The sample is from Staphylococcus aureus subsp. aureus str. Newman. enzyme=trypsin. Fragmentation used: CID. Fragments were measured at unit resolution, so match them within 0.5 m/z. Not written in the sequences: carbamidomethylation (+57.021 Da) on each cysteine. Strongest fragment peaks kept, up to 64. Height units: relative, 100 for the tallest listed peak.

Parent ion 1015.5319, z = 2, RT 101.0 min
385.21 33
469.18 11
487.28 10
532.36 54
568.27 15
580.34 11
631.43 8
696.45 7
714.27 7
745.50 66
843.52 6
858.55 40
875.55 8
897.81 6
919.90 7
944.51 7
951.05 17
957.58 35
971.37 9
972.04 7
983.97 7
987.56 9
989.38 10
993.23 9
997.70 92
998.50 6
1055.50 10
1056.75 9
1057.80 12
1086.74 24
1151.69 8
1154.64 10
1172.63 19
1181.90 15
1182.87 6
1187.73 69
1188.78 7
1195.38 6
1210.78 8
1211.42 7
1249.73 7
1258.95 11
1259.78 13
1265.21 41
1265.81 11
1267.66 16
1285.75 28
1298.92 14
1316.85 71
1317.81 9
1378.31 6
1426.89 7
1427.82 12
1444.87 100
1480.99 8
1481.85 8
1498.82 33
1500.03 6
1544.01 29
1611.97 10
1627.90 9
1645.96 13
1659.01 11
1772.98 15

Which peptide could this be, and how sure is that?
1. EKNDVQETEVINVFPIR, probability 0.99

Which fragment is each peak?
385.21 is y3 | 469.18 is b4-18 | 487.28 is b4 | 532.36 is y4 | 568.27 is b5-18 | 631.43 is y5 | 696.45 is b6-18 | 745.50 is y6 | 843.52 is b7 | 858.55 is y7 | 944.51 is b8 | 951.05 is y16^2+ | 957.58 is y8 | 1055.50 is b9-18 | 1086.74 is y9 | 1154.64 is b10-18 | 1172.63 is b10 | 1187.73 is y10 | 1188.78 is y10 isotope | 1267.66 is b11-18 | 1285.75 is b11 | 1316.85 is y11 | 1317.81 is y11 isotope | 1426.89 is y12-18 | 1427.82 is y12-17 | 1444.87 is y12 | 1481.85 is b13-17 | 1498.82 is b13 | 1544.01 is y13 | 1627.90 is b14-18 | 1645.96 is b14 | 1659.01 is y14 | 1772.98 is y15

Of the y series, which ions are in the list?
y3, y4, y5, y6, y7, y8, y9, y10, y11, y12, y13, y14, y15 and y16.